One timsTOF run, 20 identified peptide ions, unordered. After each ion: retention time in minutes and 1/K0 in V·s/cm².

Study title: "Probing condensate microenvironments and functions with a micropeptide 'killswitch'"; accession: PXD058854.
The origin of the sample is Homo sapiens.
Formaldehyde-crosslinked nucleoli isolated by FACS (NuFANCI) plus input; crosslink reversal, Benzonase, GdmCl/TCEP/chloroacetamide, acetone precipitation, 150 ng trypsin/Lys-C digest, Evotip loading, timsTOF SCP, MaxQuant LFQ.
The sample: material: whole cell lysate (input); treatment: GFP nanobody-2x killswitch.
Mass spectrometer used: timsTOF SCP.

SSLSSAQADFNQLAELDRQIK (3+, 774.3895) RT 45.2 min; 1/K0 = 0.989
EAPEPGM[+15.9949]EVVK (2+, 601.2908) RT 17.1 min; 1/K0 = 0.899
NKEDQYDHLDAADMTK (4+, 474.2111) RT 20.9 min; 1/K0 = 0.830
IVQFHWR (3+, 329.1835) RT 30.0 min; 1/K0 = 0.657
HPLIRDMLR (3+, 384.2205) RT 25.0 min; 1/K0 = 0.714
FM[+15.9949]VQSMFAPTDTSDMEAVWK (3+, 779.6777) RT 52.8 min; 1/K0 = 0.973
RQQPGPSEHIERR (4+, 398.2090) RT 11.0 min; 1/K0 = 0.714
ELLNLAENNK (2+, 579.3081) RT 29.8 min; 1/K0 = 0.915
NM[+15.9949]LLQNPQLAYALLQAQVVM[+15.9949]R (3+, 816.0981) RT 55.5 min; 1/K0 = 1.094
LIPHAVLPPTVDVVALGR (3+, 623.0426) RT 48.0 min; 1/K0 = 0.847
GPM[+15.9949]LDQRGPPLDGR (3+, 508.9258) RT 21.2 min; 1/K0 = 0.782
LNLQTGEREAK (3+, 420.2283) RT 15.5 min; 1/K0 = 0.724
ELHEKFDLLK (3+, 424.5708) RT 29.1 min; 1/K0 = 0.769
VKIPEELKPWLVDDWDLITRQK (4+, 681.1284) RT 53.8 min; 1/K0 = 0.958
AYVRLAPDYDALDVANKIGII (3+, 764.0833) RT 54.5 min; 1/K0 = 0.921
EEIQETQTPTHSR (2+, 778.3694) RT 12.4 min; 1/K0 = 1.034
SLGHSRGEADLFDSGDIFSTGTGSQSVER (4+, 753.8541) RT 40.3 min; 1/K0 = 1.021
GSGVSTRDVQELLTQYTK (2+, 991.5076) RT 43.3 min; 1/K0 = 1.221
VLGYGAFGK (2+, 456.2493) RT 30.3 min; 1/K0 = 0.803
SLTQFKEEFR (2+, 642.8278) RT 41.7 min; 1/K0 = 0.963